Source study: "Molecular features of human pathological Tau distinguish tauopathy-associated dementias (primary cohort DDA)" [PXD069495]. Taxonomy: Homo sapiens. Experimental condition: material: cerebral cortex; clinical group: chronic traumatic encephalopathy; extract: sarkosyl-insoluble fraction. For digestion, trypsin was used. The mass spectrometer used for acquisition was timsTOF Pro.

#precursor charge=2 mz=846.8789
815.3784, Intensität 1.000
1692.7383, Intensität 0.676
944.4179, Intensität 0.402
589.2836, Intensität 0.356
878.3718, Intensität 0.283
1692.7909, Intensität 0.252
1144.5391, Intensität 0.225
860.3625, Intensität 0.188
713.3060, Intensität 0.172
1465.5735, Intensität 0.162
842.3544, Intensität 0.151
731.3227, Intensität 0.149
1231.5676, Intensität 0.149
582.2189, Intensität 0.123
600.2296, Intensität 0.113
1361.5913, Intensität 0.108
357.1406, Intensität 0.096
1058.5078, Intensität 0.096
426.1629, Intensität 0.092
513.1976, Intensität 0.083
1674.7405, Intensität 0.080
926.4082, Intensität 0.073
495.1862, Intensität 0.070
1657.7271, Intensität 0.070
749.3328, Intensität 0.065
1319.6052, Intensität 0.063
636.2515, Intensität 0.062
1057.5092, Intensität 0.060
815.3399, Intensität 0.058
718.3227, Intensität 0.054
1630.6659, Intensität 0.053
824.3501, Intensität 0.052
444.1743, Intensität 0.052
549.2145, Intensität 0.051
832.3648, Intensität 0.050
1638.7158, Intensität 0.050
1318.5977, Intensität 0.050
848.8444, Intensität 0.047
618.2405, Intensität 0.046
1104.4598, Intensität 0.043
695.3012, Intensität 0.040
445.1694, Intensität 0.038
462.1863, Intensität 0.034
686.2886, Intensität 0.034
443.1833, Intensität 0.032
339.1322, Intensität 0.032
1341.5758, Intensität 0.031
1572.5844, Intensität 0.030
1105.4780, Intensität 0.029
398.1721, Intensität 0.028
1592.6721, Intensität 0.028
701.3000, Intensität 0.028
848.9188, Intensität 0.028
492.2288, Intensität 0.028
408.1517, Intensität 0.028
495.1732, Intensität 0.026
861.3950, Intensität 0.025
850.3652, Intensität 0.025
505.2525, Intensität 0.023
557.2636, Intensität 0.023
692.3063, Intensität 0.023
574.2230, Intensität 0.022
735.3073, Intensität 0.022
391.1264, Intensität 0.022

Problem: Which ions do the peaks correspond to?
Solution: y4 492.2288, y5 589.2836, y6 718.3227, y7 815.3784, y8 944.4179, y9 1057.5092, y10 1144.5391, y11 1231.5676, y12 1318.5977, b5 462.1863, b6 549.2145, b7 636.2515, b8 749.3328, b9 878.3718, b11 1104.4598, y6-NH3 701.3000, y8-H2O 926.4082, b4-H2O 357.1406, b5-H2O 444.1743, b7-H2O 618.2405, b8-H2O 731.3227, b9-H2O 860.3625, p 1692.7383, y12 M+1 1319.6052

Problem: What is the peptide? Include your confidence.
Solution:
1) EGSTSSSLEPEPDTEK - very strong, 99%

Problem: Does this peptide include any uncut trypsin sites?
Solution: None present.

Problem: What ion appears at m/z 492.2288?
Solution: m/z 492.2288 = y4; the last 4 residues (DTEK), charge 1+.

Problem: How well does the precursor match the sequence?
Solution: Computed m/z 846.8760, giving +3.5 ppm error.

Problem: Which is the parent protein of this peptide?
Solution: Rho GTPase-activating protein 39 (ARHGAP39, Q9C0H5), residues 133 to 148.